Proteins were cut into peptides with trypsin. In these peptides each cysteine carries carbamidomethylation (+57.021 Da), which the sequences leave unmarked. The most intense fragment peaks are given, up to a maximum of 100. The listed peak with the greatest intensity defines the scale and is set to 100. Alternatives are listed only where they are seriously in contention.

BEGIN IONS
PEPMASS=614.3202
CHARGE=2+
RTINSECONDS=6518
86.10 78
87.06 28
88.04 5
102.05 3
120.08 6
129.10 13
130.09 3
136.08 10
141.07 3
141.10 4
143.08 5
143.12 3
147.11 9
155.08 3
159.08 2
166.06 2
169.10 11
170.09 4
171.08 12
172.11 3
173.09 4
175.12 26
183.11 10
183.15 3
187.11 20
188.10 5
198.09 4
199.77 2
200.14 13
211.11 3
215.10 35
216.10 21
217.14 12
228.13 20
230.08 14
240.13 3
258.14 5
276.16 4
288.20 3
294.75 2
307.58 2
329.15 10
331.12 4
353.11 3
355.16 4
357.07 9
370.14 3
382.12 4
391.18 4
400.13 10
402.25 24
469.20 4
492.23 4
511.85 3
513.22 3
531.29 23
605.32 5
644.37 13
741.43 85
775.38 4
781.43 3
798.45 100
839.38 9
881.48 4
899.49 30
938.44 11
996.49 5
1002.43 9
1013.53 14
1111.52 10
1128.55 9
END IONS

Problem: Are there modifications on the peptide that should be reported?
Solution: No, none.

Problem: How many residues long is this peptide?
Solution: A total of 11 residues.

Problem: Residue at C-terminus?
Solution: R, arginine.

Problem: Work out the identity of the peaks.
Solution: 175.12 (y1); 288.20 (y2); 402.25 (y3); 531.29 (y4); 644.37 (y5); 741.43 (y6); 798.45 (y7); 899.49 (y8); 1013.53 (y9); 1128.55 (y10); 215.10 (b2); 329.15 (b3); 781.43 (y7-17); 881.48 (y8-18); 1111.52 (y10-17); 469.20 (b5-18); 187.11 (a2); 605.32 (prec-18(2+)); 141.07 (internal TG-18); 155.08 (internal GP); 159.08 (internal TG); 188.10 (internal NT-28); 198.09 (internal NT-18); 200.14 (internal NI-28); 216.10 (internal NT); 228.13 (internal NI); 230.08 (internal DN); 331.12 (internal DNT); 86.10 (imm(L/I)); 87.06 (imm(N)); 88.04 (imm(D)); 102.05 (imm(E))

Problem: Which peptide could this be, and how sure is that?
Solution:
#1 VDNTGPLENIR 99%

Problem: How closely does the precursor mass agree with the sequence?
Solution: By calculation the m/z is 614.3200, which means an error of +0.3 ppm.

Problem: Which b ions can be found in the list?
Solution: b2 and b3.